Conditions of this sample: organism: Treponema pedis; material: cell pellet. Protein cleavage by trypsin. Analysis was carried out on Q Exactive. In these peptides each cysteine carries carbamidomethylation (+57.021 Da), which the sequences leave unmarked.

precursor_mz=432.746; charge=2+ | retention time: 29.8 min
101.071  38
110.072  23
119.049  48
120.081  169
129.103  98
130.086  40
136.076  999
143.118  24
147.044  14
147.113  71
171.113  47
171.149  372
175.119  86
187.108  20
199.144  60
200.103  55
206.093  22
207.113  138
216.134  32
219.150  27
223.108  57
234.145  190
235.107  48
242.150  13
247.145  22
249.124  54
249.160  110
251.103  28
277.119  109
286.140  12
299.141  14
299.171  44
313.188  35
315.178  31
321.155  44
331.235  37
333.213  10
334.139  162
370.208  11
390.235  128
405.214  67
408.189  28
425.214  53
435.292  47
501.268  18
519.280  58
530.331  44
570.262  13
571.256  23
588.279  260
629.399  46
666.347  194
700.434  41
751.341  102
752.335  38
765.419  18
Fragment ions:
* 120.081 = F immonium
* 129.103 = y1-H2O
* 130.086 = y1-NH3
* 147.113 = y1
* 171.149 = a2
* 187.108 = y4-NH3(2+)
* 199.144 = b2
* 216.134 = y2-H2O
* 234.145 = y2
* 286.140 = int. EGV
* 333.213 = y3
* 334.139 = int. FEG
* 390.235 = y4
* 501.268 = y5-H2O
* 519.280 = y5
* 666.347 = y6
* 765.419 = y7
Candidate sequences: {"VVFEGVSK": "99%"}
Elemental formula: C40H65N9O12
Cleavages seen: 7 of 7
Order taken from the database: none
Looks chimeric with: YAVAQLAK/2 at m/z 432.25, with b2 235.107, y3 331.235, b4 405.214, y5 530.331, y6 629.399, y7 700.434